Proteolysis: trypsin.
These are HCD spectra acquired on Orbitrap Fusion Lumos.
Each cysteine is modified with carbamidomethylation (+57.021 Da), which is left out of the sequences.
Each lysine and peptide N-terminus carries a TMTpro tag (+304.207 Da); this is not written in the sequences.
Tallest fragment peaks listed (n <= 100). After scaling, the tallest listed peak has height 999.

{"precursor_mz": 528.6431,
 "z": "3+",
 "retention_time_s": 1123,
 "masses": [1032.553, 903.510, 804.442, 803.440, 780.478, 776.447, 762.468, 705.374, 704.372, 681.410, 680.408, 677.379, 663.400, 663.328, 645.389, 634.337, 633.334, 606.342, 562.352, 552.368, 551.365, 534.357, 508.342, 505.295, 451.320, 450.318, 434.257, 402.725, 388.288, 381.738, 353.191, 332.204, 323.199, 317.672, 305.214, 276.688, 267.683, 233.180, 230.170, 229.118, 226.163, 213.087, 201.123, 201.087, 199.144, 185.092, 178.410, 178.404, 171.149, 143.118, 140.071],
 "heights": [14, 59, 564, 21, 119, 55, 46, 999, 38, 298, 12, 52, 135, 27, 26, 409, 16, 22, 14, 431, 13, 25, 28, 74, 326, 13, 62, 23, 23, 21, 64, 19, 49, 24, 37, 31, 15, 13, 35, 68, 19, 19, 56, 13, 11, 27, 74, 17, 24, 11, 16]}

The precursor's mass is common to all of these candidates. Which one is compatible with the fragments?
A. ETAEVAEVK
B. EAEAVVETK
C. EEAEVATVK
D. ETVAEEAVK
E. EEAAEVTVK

Answer: B
In terms of matched b and y ions, the counts are 4 for A, 13 for B, 4 for C, 3 for D and 5 for E.

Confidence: 0.99
Explained peaks: 171.15 is internal VV-CO | 199.14 is internal VV | 201.09 is internal AE | 201.12 is internal VE-CO | 226.16 is y1^2 | 229.12 is internal VE | 267.68 is y2-H2O^2 | 276.69 is y2^2 | 305.21 is cleaved tag | 332.20 is y3-H2O^2 | 381.74 is y4-H2O^2 | 434.26 is b1 | 451.32 is y1 | 505.30 is b2 | 534.36 is y2-H2O | 552.37 is y2 | 606.34 is a3 | 634.34 is b3 | 663.40 is y3-H2O | 677.38 is a4 | 681.41 is y3 | 705.37 is b4 | 762.47 is y4-H2O | 776.45 is a5 | 780.48 is y4 | 804.44 is b5 | 903.51 is b6 | 1032.55 is b7